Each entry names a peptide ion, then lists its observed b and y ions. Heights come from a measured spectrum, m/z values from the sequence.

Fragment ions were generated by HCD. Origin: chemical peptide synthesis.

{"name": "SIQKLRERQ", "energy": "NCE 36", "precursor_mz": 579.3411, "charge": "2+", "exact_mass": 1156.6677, "MZ": [147.076, 201.123, 303.178, 329.182, 415.254, 432.220, 479.283, 506.307, 855.505], "rel": [42, 45, 35, 21, 25, 16, 18, 100, 49], "assignment": ["y1", "b2", "y2", "b3", "y6²⁺", "y3", "y7²⁺", "b8²⁺", "b7"]}

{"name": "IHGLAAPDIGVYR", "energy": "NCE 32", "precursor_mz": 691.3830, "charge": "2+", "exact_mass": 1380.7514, "MZ": [175.119, 251.150, 308.172, 563.330, 607.356, 634.841, 819.436, 890.473, 961.510, 1074.594, 1131.616], "rel": [26, 62, 31, 11, 26, 33, 31, 16, 39, 17, 100], "assignment": ["y1", "b2", "b3", "b6", "y5", "y12²⁺", "y7", "y8", "y9", "y10", "y11"]}

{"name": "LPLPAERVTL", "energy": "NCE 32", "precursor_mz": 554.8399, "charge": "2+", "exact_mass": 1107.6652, "MZ": [132.102, 211.144, 233.150, 324.228, 389.235, 393.229, 421.281, 449.771, 488.319, 489.293, 492.318, 498.298, 617.362, 621.361, 688.399, 777.462, 785.452, 876.530, 898.536, 995.588], "rel": [1, 36, 1, 6, 1, 29, 1, 3, 1, 1, 1, 5, 3, 1, 7, 1, 100, 1, 18, 7], "assignment": ["y1", "b2", "y2", "b3", "b7²⁺", "y7²⁺", "b4", "y8²⁺", "y4", "b9²⁺", "b5", "y9²⁺", "y5", "b6", "y6", "b7", "y7", "b8", "y8", "y9"]}

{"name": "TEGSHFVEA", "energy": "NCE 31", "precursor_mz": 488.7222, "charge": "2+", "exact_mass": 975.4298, "MZ": [219.098, 231.098, 330.143, 512.210, 602.293, 659.278, 746.347, 758.347, 875.389, 887.389], "rel": [23, 100, 29, 60, 13, 91, 54, 54, 15, 21], "assignment": ["y2", "b2", "b6²⁺", "b5", "y5", "b6", "y7", "b7", "y8", "b8"]}